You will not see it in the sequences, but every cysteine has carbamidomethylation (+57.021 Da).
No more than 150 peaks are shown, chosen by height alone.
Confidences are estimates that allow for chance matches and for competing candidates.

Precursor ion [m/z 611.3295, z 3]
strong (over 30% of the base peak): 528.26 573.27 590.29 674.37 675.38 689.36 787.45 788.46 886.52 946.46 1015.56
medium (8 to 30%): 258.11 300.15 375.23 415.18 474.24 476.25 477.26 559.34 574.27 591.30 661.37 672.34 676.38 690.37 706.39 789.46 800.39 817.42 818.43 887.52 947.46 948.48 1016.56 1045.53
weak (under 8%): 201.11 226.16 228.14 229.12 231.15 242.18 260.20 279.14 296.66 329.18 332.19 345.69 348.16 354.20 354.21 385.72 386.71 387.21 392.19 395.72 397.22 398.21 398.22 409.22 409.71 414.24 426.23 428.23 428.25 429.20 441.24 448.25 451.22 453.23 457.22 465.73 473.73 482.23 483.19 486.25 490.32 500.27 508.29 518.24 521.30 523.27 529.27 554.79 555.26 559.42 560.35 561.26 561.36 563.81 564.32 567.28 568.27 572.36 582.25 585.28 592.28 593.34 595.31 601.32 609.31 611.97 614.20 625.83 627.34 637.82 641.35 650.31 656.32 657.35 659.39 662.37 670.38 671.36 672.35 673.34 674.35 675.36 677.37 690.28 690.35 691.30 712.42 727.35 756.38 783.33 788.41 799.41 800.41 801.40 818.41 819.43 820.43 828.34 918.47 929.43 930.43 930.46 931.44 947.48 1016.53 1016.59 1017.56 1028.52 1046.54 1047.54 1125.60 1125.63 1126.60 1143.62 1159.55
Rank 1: unassigned
Measured neutral mass: 1830.967 Da

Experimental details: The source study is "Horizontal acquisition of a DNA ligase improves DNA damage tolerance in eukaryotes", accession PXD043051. The sample originates from Adineta vaga. The sample: material: whole animal soluble protein extract. Digestion protease: trypsin. Analysis was carried out on timsTOF Pro.